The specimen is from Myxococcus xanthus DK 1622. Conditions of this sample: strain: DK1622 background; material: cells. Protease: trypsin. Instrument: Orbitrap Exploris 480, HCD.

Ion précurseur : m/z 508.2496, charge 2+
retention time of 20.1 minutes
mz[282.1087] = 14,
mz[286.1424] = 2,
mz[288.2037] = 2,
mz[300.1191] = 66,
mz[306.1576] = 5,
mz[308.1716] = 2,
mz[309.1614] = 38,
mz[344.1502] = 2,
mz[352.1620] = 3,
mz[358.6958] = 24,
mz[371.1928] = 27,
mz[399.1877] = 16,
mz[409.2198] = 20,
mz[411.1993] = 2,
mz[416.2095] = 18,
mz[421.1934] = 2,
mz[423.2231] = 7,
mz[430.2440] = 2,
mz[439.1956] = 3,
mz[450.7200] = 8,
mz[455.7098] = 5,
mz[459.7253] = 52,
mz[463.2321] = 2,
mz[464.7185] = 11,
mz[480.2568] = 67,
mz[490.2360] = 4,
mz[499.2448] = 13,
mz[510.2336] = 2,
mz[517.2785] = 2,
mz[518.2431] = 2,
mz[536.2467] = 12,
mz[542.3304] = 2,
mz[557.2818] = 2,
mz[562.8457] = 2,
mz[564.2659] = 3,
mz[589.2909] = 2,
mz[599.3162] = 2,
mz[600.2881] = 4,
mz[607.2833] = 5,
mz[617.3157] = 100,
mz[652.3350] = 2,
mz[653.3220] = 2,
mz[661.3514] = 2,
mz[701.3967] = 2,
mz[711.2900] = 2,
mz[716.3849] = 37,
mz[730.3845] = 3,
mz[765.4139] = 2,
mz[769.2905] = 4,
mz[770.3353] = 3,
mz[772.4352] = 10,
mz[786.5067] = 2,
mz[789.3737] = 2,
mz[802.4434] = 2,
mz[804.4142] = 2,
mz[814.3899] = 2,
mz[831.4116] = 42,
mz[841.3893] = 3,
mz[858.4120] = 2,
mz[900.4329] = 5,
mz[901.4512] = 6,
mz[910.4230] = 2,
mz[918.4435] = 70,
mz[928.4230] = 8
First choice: PSDVHAYAR, 0.99
Modified residues: none; Elemental formula: C44H66N14O14; Calculated monoisotopic mass: 1014.4883 Da; Matched intensity: 85%; Backbone bonds with an ion: 7 of 8; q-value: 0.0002; Source protein: glutathione transferase (MXAN_1427, Q1DCD9); Organism: Myxococcus xanthus; Order taken from the database: Y7-A8
Assigned peaks: 617.3157 -> y5; 918.4435 -> y8; 480.2568 -> y4; 300.1191 -> b3; 459.7253 -> y8^2; 831.4116 -> y7; 309.1614 -> y5^2; 716.3849 -> y6; 371.1928 -> a4; 358.6958 -> y6^2; 409.2198 -> y3; 416.2095 -> y7^2; 399.1877 -> b4; 282.1087 -> b3-H2O; 499.2448 -> p-H2O^2; 536.2467 -> b5; 450.7200 -> y8-H2O^2; 607.2833 -> b6; 900.4329 -> y8-H2O; 600.2881 -> y5-NH3; 841.3893 -> b8; 439.1956 -> int(SDVH); 352.1620 -> int(DVH); 814.3899 -> y7-NH3; 463.2321 -> y4-NH3; 421.1934 -> b8^2; 308.1716 -> int(VHA)